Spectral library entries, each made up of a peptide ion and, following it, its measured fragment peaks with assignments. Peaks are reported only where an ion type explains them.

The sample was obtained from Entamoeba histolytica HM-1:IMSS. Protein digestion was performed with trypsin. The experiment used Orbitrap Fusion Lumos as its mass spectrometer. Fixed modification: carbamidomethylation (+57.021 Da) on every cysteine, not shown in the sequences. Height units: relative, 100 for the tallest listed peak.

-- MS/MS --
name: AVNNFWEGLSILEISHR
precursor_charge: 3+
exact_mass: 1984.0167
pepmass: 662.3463
m/z|abundance %|Annotation
159.092|60|immonium W
171.113|48|b2
175.119|33|y1
214.119|9|internal VN
229.093|52|internal NN
243.134|10|internal LE
285.156|14|b3
288.134|12|internal WE-CO
306.160|10|internal FW-CO
312.179|11|y2
316.129|15|internal WE
334.156|10|internal FW
373.151|12|internal WEG
376.161|34|internal NNF
377.714|13|y6 2+
399.210|49|y3
469.300|30|internal ILEI
477.771|10|y8 2+
512.294|45|y4
546.268|10|b5
562.824|16|y10 2+
627.350|14|y11 2+
641.336|75|y5
711.871|14|y12-NH3 2+
712.373|14|y12-NH3 2+ M+1
720.388|14|y12 2+
720.886|16|y12 2+ M+1
754.420|100|y6
793.924|9|y13 2+
867.504|33|y7
954.535|86|y8
1067.622|13|y9
1124.641|75|y10
1253.683|52|y11
1439.765|24|y12
Match confidence: 0.99

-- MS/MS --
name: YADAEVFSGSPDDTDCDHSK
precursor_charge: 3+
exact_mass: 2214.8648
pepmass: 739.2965
m/z|abundance %|Annotation
159.076|17|internal AD-CO
187.072|22|internal AD
201.087|13|internal AE
207.113|87|a2
213.087|12|internal PD
234.145|12|y2
235.108|52|b2
300.156|12|internal AEV
316.114|43|internal DAE
350.135|48|b3
371.203|21|y3
387.152|11|internal ADAE
415.184|11|internal DAEV
550.216|16|b5
595.224|73|y10 2+
638.742|14|y11 2+
646.260|21|y5
649.281|15|b6
667.252|13|y12 2+
710.766|16|y13 2+
761.290|15|y6
784.299|16|y14 2+
862.334|28|y7
977.364|28|y8
1092.385|22|y9
1171.431|16|y10-H2O
1189.442|100|y10
1276.480|14|y11
1333.500|22|y12
1420.527|32|y13
1567.599|19|y14
Match confidence: 0.99

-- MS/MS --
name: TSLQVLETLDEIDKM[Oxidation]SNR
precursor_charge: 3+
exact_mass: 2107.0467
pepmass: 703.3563
m/z|abundance %|Annotation
161.092|65|a2
171.076|24|b2-H2O
173.128|39|internal SL-CO
175.119|21|y1
183.113|20|internal SL-H2O
185.165|26|internal VL-CO
187.144|21|internal TL-CO
189.087|66|b2
200.139|31|internal QV-CO
201.124|30|internal SL
213.160|22|internal VL
215.139|34|internal TL
225.123|17|internal LE-H2O
228.134|26|internal QV
242.150|89|internal LQ
243.134|34|internal LE
284.160|72|b3-H2O
302.172|14|b3
326.171|17|internal LET-H2O
329.182|18|internal SLQ
341.219|24|internal LQV
344.181|22|internal LET
376.193|19|y3
430.230|32|b4
523.228|15|y4
562.257|14|y9 2+
587.329|17|y5-CH4SO
618.798|17|y10 2+
637.322|24|y11-CH4SO 2+
651.324|37|y5
669.321|54|y11 2+
724.835|21|y12-H2O 2+
733.842|52|y12 2+
758.385|50|y13-CH4SO 2+
766.351|41|y6
790.385|100|y13 2+
807.919|26|y14-CH4SO 2+
808.420|30|y14-CH4SO 2+ M+1
815.437|18|y7-CH4SO
839.918|79|y14 2+
879.442|26|y7
895.438|48|y15-NH3 2+
903.946|23|y15 2+
944.480|20|y8-CH4SO
1008.476|32|y8
1059.506|34|y9-CH4SO
1123.503|60|y9
1172.586|15|y10-CH4SO
1236.590|28|y10
1273.635|23|y11-CH4SO
1337.635|30|y11
1466.677|21|y12
Match confidence: 0.99

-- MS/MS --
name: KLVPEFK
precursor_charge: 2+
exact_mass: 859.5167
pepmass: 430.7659
m/z|abundance %|Annotation
101.107|7|a1
102.055|3|immonium E
120.081|23|immonium F
129.102|100|y1-H2O
130.086|19|y1-NH3
147.113|33|y1
225.160|11|b2-NH3
242.186|4|b2
276.170|4|y2-H2O
294.181|37|y2
323.244|6|b3-H2O
324.227|6|b3-NH3
341.254|8|b3
374.171|11|internal PEF
405.213|3|y3-H2O
422.253|8|prec-NH3 2+
423.225|3|y3
502.267|4|y4-H2O
520.276|61|y4
567.349|7|b5
601.334|3|y5-H2O
619.344|33|y5
732.427|15|y6
Match confidence: 0.99

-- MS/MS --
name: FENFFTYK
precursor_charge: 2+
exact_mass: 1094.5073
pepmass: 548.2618
m/z|abundance %|Annotation
120.081|100|immonium F
129.102|9|y1-H2O
130.086|5|y1-NH3
136.076|9|immonium Y
147.113|9|y1
234.124|4|internal NF-CO
244.093|1|internal EN
249.123|27|a2
262.118|4|internal NF
267.149|2|internal FF-CO
277.118|10|b2
292.166|2|y2-H2O
295.144|1|internal FF
310.176|7|y2
391.162|3|b3
396.191|1|internal FFT
409.187|3|internal NFF
411.224|9|y3
510.234|3|internal NFFT
540.282|1|y4-H2O
558.292|7|y4
705.359|9|y5
802.377|3|y6-NH3
819.402|17|y6
930.434|3|y7-H2O
931.425|3|y7-NH3
948.444|10|y7
Match confidence: 0.99

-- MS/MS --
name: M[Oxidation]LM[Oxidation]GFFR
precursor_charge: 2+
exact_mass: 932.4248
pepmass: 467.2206
m/z|abundance %|Annotation
120.081|82|immonium F
175.119|42|y1
197.128|21|b2-CH4SO
233.132|100|a2
261.127|23|b2
305.161|24|y2-NH3
322.187|25|y2
328.647|11|y5-NH3 2+
344.163|15|b3-CH4SO
393.702|19|y6 2+
435.221|20|prec-CH4SO 2+
469.256|11|y3
526.277|94|y4
609.314|88|y5-CH4SO
673.313|60|y5
722.394|25|y6-CH4SO
786.400|12|y6
Match confidence: 0.99